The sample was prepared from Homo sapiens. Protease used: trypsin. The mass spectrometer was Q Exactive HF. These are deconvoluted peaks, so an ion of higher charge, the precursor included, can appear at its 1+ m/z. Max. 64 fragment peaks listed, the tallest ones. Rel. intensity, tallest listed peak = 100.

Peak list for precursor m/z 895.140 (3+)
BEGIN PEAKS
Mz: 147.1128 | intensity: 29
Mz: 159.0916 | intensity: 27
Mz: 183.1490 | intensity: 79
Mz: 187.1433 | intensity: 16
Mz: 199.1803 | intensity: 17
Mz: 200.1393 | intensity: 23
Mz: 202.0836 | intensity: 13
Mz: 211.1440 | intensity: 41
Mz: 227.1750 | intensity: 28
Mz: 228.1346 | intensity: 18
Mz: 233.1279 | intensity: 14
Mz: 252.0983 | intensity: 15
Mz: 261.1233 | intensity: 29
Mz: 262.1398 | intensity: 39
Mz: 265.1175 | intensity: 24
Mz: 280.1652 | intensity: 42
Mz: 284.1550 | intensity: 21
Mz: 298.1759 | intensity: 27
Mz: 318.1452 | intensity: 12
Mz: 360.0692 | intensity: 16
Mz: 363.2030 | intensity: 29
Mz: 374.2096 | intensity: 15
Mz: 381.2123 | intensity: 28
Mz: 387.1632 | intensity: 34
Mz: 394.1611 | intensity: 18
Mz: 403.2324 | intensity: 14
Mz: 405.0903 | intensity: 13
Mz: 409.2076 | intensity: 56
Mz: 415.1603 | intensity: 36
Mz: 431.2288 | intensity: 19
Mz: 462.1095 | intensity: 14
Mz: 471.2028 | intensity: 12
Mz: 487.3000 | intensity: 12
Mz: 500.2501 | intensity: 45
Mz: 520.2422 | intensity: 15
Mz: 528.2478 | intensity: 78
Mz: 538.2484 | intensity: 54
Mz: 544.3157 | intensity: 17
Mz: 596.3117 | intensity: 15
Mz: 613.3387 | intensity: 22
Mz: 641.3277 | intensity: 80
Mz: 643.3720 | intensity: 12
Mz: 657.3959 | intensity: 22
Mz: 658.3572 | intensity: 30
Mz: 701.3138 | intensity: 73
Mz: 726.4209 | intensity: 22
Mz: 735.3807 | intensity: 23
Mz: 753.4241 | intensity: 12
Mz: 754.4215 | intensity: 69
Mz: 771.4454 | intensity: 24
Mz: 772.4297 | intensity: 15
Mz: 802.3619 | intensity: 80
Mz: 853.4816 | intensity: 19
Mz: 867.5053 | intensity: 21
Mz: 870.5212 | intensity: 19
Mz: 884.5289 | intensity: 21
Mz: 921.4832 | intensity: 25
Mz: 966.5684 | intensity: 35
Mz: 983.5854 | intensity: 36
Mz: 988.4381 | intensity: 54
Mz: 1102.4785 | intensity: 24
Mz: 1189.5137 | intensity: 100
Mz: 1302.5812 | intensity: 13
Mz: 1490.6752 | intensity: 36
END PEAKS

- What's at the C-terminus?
  Lysine (K)

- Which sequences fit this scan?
  1) LNGPYLIIVPLSTLSNWTYEFDK (confidence 0.99)

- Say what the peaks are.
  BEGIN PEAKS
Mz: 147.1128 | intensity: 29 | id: y1+
Mz: 159.0916 | intensity: 27 | id: Imm-W
Mz: 183.1490 | intensity: 79 | id: PL-CO internal
Mz: 187.1433 | intensity: 16 | id: unknown
Mz: 199.1803 | intensity: 17 | id: LI-CO internal
Mz: 200.1393 | intensity: 23 | id: a2+
Mz: 202.0836 | intensity: 13 | id: SN internal
Mz: 211.1440 | intensity: 41 | id: PL internal
Mz: 227.1750 | intensity: 28 | id: LI internal
Mz: 228.1346 | intensity: 18 | id: b2+
Mz: 233.1279 | intensity: 14 | id: PY-CO internal
Mz: 252.0983 | intensity: 15 | id: unknown
Mz: 261.1233 | intensity: 29 | id: PY internal
Mz: 262.1398 | intensity: 39 | id: y2+
Mz: 265.1175 | intensity: 24 | id: TY internal
Mz: 280.1652 | intensity: 42 | id: PLS-H2O internal
Mz: 284.1550 | intensity: 21 | id: unknown
Mz: 298.1759 | intensity: 27 | id: PLS internal
Mz: 318.1452 | intensity: 12 | id: GPY internal
Mz: 360.0692 | intensity: 16 | id: unknown
Mz: 363.2030 | intensity: 29 | id: unknown
Mz: 374.2096 | intensity: 15 | id: PYL internal
Mz: 381.2123 | intensity: 28 | id: unknown
Mz: 387.1632 | intensity: 34 | id: unknown
Mz: 394.1611 | intensity: 18 | id: TYE internal
Mz: 403.2324 | intensity: 14 | id: unknown
Mz: 405.0903 | intensity: 13 | id: unknown
Mz: 409.2076 | intensity: 56 | id: y3+
Mz: 415.1603 | intensity: 36 | id: unknown
Mz: 431.2288 | intensity: 19 | id: GPYL internal
Mz: 462.1095 | intensity: 14 | id: unknown
Mz: 471.2028 | intensity: 12 | id: unknown
Mz: 487.3000 | intensity: 12 | id: unknown
Mz: 500.2501 | intensity: 45 | id: unknown
Mz: 520.2422 | intensity: 15 | id: y4-H2O+
Mz: 528.2478 | intensity: 78 | id: b5-NH3+
Mz: 538.2484 | intensity: 54 | id: y4+
Mz: 544.3157 | intensity: 17 | id: unknown
Mz: 596.3117 | intensity: 15 | id: unknown
Mz: 613.3387 | intensity: 22 | id: unknown
Mz: 641.3277 | intensity: 80 | id: b6-NH3+
Mz: 643.3720 | intensity: 12 | id: unknown
Mz: 657.3959 | intensity: 22 | id: unknown
Mz: 658.3572 | intensity: 30 | id: b6+
Mz: 701.3138 | intensity: 73 | id: y5+
Mz: 726.4209 | intensity: 22 | id: unknown
Mz: 735.3807 | intensity: 23 | id: unknown
Mz: 753.4241 | intensity: 12 | id: b7-H2O+
Mz: 754.4215 | intensity: 69 | id: b7-NH3+
Mz: 771.4454 | intensity: 24 | id: b7+
Mz: 772.4297 | intensity: 15 | id: unknown
Mz: 802.3619 | intensity: 80 | id: y6+
Mz: 853.4816 | intensity: 19 | id: unknown
Mz: 867.5053 | intensity: 21 | id: b8-NH3+
Mz: 870.5212 | intensity: 19 | id: unknown
Mz: 884.5289 | intensity: 21 | id: b8+
Mz: 921.4832 | intensity: 25 | id: unknown
Mz: 966.5684 | intensity: 35 | id: b9-NH3+
Mz: 983.5854 | intensity: 36 | id: b9+
Mz: 988.4381 | intensity: 54 | id: y7+
Mz: 1102.4785 | intensity: 24 | id: y8+
Mz: 1189.5137 | intensity: 100 | id: y9+
Mz: 1302.5812 | intensity: 13 | id: y10+
Mz: 1490.6752 | intensity: 36 | id: y12+
END PEAKS

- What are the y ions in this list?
  y1, y2, y3, y4, y5, y6, y7, y8, y9, y10 and y12.

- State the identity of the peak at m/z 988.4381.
  The signal at m/z 988.4381 is annotated y7+: the last 7 residues (WTYEFDK), charge 1+.